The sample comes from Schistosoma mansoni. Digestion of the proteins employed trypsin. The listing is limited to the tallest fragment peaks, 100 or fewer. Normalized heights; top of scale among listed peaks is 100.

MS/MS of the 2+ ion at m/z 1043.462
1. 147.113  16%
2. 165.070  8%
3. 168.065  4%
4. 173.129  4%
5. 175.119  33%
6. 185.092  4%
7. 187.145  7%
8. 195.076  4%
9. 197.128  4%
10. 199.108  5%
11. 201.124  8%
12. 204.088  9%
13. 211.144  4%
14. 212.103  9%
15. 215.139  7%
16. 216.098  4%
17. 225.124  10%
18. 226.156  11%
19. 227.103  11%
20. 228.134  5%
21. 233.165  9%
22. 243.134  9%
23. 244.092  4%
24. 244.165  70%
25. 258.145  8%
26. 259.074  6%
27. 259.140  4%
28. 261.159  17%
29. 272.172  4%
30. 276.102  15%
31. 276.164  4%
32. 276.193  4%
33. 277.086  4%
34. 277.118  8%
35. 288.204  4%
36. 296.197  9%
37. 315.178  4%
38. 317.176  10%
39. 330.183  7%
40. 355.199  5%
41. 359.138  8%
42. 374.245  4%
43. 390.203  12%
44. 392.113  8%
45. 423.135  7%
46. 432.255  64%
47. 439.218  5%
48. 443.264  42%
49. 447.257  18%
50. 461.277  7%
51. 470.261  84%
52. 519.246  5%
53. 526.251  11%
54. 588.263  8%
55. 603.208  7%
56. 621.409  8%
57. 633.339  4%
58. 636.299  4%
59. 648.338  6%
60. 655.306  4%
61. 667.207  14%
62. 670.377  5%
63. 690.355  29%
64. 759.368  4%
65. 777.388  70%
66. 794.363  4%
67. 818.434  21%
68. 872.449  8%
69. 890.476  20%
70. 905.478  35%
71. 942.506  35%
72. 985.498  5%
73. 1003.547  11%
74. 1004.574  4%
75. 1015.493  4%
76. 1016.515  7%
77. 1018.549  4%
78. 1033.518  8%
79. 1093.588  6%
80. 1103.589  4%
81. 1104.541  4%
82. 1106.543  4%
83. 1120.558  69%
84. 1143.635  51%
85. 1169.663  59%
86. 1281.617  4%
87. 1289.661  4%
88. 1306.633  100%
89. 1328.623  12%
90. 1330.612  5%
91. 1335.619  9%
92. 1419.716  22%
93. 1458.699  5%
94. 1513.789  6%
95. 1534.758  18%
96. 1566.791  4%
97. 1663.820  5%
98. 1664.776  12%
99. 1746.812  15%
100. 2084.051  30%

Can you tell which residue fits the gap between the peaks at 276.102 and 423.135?
It works out to 147.033, which fits methionine (M) with oxidation (residue mass 147.035).

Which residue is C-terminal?
R = arginine.

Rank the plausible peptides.
M[Oxidation]QM[Oxidation]EDIWSQSGLTDGVTR, 99%

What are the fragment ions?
[(175.119, "y1"), (212.103, "b2-CH4SO"), (258.145, "int. SGL"), (259.074, "b2-NH3"), (259.140, "y2-NH3"), (276.102, "b2"), (276.164, "y2"), (359.138, "b3-CH4SO"), (392.113, "int. M[Oxidation]ED"), (423.135, "b3"), (432.255, "y4"), (603.208, "b5-CH4SO"), (648.338, "y6"), (667.207, "b5"), (759.368, "y14-NH3++"), (818.434, "y8"), (905.478, "y9"), (1016.515, "y10-NH3"), (1033.518, "y10"), (1120.558, "y11"), (1306.633, "y12"), (1419.716, "y13"), (1534.758, "y14"), (1663.820, "y15")]